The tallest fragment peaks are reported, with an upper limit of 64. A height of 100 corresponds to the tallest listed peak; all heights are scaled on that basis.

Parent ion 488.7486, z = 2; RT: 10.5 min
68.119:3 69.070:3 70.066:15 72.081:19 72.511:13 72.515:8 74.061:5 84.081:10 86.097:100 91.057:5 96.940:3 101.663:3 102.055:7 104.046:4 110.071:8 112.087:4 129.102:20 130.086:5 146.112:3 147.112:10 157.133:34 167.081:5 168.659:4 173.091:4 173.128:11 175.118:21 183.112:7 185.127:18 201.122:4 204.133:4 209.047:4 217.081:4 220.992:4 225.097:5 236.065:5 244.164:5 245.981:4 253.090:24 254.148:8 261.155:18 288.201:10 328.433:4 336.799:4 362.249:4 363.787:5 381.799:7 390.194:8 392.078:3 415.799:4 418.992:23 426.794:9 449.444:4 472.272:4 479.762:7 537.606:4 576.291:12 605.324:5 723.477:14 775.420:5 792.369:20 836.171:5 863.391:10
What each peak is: 147.112 y1, 204.133 y2, 261.155 y3, 390.194 y4, 576.291 y6, 792.369 y8, 863.391 y9, 185.127 b2, 129.102 y1-H2O, 130.086 y1-NH3, 254.148 b3-H2O, 157.133 a2, 244.164 a3, 217.081 internal SE, 72.081 imm. V, 84.081 imm. K-NH3, 86.097 imm. L/I, 102.055 imm. E
Suggested sequence: IASESVEGGK (prob. 99%)
Modifications: none; Molecular formula: C40H69N11O17; Calculated monoisotopic mass: 975.4873 Da; Precursor mass error: -4.7 ppm; Share of listed intensity explained: 51%; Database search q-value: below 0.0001; Protein: Aminopeptidase (NITMOv2_0271, A0A0K2G701); Species: Nitrospira moscoviensis; Order not shown by the fragments: S3-E4, S5-V6

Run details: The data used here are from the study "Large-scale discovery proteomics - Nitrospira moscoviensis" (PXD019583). The sample under study is from Nitrospira moscoviensis. The sample: run type: fraction series; strain: M-1; genome: NZ_CP011801.1; material: cells; medium: NOB mineral salts medium with nitrite; setting: membrane bioreactor, steady state; extract: soluble protein fraction, high pH reversed-phase fractionated; fraction: high pH fraction 8. Proteins were cut into peptides with trypsin. The instrument in this experiment was Q Exactive.